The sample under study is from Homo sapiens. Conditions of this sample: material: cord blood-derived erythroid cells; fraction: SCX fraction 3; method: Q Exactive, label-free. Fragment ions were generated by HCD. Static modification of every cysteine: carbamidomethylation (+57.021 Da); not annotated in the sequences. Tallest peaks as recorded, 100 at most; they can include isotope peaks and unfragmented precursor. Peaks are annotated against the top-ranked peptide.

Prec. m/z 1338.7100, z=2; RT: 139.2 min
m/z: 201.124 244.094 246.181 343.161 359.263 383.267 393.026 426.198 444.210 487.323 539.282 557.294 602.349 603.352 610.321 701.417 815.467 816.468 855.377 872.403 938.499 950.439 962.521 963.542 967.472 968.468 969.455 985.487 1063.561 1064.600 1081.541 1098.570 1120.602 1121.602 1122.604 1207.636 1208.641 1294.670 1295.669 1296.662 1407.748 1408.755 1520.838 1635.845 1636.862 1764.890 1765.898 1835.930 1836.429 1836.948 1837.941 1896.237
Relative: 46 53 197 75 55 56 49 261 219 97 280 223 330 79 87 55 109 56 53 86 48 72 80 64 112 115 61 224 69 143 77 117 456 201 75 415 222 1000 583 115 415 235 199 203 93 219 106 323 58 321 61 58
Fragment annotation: 246.181 y2; 359.263 y3; 487.323 y4; 602.349 y5; 701.417 y6; 815.467 y7; 962.521 y8; 1063.561 y9; 1120.602 y10; 1207.636 y11; 1294.670 y12; 1407.748 y13; 1520.838 y14; 1635.845 y15; 1764.890 y16; 1835.930 y17; 610.321 b5-NH3; 201.124 internal LS; 244.094 internal DQ; 343.161 internal DLN; 444.210 internal DLNT; 603.352 y5 M+1; 816.468 y7 M+1; 1121.602 y10 M+1; 1122.604 y10 M+2; 1208.641 y11 M+1; 1295.669 y12 M+1; 1296.662 y12 M+2; 1408.755 y13 M+1; 1636.862 y15 M+1; 1765.898 y16 M+1; 1836.948 y17 M+1; 1837.941 y17 M+2
Putative IDs:
1. [Carbamyl]-LKDLNTLAEDLLSSGTFNVDQIVK (fairly confident, 95%)
Elemental formula: C117H194N30O41 | Monoisotopic mass: 2675.4018 Da | Protein's organism: Homo sapiens | Neutral mass: 2675.405 Da